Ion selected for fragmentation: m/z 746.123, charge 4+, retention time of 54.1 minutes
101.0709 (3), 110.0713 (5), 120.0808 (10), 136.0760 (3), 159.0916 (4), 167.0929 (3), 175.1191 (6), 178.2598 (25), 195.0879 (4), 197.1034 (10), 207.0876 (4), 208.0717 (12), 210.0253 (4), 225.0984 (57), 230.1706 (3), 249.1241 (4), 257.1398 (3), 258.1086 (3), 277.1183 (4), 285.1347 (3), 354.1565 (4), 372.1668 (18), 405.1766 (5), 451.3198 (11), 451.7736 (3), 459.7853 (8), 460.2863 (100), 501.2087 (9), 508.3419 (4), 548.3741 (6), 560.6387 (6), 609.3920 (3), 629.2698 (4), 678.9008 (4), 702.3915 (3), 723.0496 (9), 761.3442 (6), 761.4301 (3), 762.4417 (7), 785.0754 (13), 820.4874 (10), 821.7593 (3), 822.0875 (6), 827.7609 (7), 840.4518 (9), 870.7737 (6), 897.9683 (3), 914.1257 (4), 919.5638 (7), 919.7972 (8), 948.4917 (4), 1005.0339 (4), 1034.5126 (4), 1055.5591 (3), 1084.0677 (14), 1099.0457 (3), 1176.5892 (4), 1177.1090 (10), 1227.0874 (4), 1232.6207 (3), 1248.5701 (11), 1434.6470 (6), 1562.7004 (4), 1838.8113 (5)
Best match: SHFEQWGTLTDC(cam)VVMRDPNTK(tmtpro)R
Posterior probability: 0.99
Mods: carbamidomethylation on C12 and a TMTpro tag on K21
Matched intensity: 68%
Bond coverage: 12 of 21
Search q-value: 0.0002
Protein: Heterogeneous nuclear ribonucleoprotein A1 (Hnrnpa1, P49312)
Location: 32-53
Annotated peaks:
101.0709 3 imm(Q)
110.0713 5 imm(H)
120.0808 10 imm(F)
136.0760 3 ?
159.0916 4 imm(W)
167.0929 3 ?
175.1191 6 y1
178.2598 25 ?
195.0879 4 ?
197.1034 10 a2
207.0876 4 b2-H2O
208.0717 12 ?
210.0253 4 ?
225.0984 57 b2
230.1706 3 ?
249.1241 4 FE-CO internal
257.1398 3 HF-CO internal
258.1086 3 EQ internal
277.1183 4 FE internal
285.1347 3 HF internal
354.1565 4 b3-H2O
372.1668 18 b3
405.1766 5 FEQ internal
451.3198 11 ?
451.7736 3 y5-NH3(2+)
459.7853 8 ?
460.2863 100 y5(2+)
501.2087 9 b4
508.3419 4 ?
548.3741 6 ?
560.6387 6 y11(3+)
609.3920 3 ?
629.2698 4 b5
678.9008 4 ?
702.3915 3 y9-NH3(2+)
723.0496 9 y16(3+)
761.3442 6 ?
761.4301 3 ?
762.4417 7 ?
785.0754 13 y17(3+)
820.4874 10 ?
821.7593 3 ?
822.0875 6 ?
827.7609 7 y18(3+)
840.4518 9 y11(2+)
870.7737 6 y19(3+)
897.9683 3 y12(2+)
914.1257 4 ?
919.5638 7 y5
919.7972 8 y20(3+)
948.4917 4 y13(2+)
1005.0339 4 y14(2+)
1034.5126 4 ?
1055.5591 3 y15(2+)
1084.0677 14 y16(2+)
1099.0457 3 ?
1176.5892 4 ?
1177.1090 10 y17(2+)
1227.0874 4 ?
1232.6207 3 y18-NH3(2+)
1248.5701 11 ?
1434.6470 6 ?
1562.7004 4 ?
1838.8113 5 ?

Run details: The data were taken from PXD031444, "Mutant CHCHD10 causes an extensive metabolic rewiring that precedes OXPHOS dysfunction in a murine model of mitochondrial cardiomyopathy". The sample material stems from Mus musculus. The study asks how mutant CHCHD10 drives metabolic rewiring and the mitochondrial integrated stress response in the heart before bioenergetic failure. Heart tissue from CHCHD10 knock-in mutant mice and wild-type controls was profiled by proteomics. Conditions of this sample: material: heart. Protein cleavage by trypsin. Peptides were fragmented with HCD and the spectra were recorded on Orbitrap Fusion Lumos.